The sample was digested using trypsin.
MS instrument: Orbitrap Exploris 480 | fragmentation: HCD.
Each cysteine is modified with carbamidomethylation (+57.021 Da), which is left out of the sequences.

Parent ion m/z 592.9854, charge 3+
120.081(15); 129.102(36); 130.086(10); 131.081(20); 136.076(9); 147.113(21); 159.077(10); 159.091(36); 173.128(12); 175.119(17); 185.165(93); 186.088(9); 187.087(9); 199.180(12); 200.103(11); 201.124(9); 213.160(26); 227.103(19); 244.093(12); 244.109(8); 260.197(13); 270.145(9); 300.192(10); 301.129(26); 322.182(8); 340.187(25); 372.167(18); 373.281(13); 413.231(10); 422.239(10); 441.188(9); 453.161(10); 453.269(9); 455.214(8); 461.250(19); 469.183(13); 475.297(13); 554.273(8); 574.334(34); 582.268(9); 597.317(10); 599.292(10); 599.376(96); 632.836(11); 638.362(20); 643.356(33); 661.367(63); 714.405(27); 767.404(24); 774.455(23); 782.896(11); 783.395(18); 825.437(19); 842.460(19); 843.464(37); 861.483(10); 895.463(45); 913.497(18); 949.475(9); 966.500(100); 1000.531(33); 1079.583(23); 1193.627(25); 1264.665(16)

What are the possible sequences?
VLGGWANIAQEYATKR
Match confidence: high
Could also be: -

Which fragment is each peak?
175.119 -> y1+, 475.297 -> y4+, 638.362 -> y5+, 767.404 -> y6+, 895.463 -> y7+, 966.500 -> y8+, 1079.583 -> y9+, 1193.627 -> y10+, 597.317 -> y10++, 1264.665 -> y11+, 632.836 -> y11++, 782.896 -> y14++, 213.160 -> b2+, 949.475 -> y8-NH3+, 185.165 -> a2+, 301.129 -> int. GGW, 372.167 -> int. WAN, 136.076 -> imm Y, 159.091 -> imm W, 783.395 -> y14++ isotope
Probable co-eluting peptide: KGAGFLSISAQDPELLK (3+, m/z 592.00): 147.113 -> y1+, 260.197 -> y2+, 373.281 -> y3+, 461.250 -> b5+, 574.334 -> b6+, 599.376 -> y5+, 661.367 -> b7+, 714.405 -> y6+, 774.455 -> b8+, 842.460 -> y7+, 861.483 -> b9+, 913.497 -> y8+, 1000.531 -> y9+